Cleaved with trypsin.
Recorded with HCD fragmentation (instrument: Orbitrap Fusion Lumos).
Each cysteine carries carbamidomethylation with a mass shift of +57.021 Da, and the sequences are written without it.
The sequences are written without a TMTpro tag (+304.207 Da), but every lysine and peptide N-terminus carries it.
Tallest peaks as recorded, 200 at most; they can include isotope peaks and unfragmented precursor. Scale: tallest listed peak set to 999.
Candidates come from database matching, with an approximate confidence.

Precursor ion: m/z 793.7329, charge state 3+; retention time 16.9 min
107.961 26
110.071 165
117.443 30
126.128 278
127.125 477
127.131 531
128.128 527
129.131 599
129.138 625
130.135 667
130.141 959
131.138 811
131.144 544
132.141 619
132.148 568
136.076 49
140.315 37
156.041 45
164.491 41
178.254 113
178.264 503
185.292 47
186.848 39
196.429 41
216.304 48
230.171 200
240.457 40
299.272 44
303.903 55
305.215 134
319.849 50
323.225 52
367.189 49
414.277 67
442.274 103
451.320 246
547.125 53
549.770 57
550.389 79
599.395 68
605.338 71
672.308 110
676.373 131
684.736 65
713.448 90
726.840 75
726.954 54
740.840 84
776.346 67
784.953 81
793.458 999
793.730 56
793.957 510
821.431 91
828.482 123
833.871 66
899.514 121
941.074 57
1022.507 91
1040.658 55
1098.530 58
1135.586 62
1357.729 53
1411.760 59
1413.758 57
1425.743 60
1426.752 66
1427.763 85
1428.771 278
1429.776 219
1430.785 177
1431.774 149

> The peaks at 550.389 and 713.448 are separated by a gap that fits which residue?
The residue mass of tyrosine (Y) is 163.063, which matches the gap of 163.059.

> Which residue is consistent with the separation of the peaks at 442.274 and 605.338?
Observed difference: 163.064. Matching residue: tyrosine (Y). Residue mass: 163.063.

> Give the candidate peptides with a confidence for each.
HYAHTDCPGHADYVK 99%

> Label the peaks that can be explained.
imm. H	110.071
reporter ion	126.128
reporter ion	127.125
reporter ion	127.131
reporter ion	128.128
reporter ion	129.131
reporter ion	129.138
reporter ion	130.135
reporter ion	130.141
reporter ion	131.138
reporter ion	131.144
reporter ion	132.141
reporter ion	132.148
imm. Y	136.076
tag ion	305.215
a1	414.277
b1	442.274
y1	451.320
y2	550.389
b2	605.338
b9^2	672.308
b3	676.373
y3	713.448
b10^2	740.840
p^3	793.730
y4	828.482
b12^2	833.871
y5	899.514

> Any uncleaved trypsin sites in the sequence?
None were missed.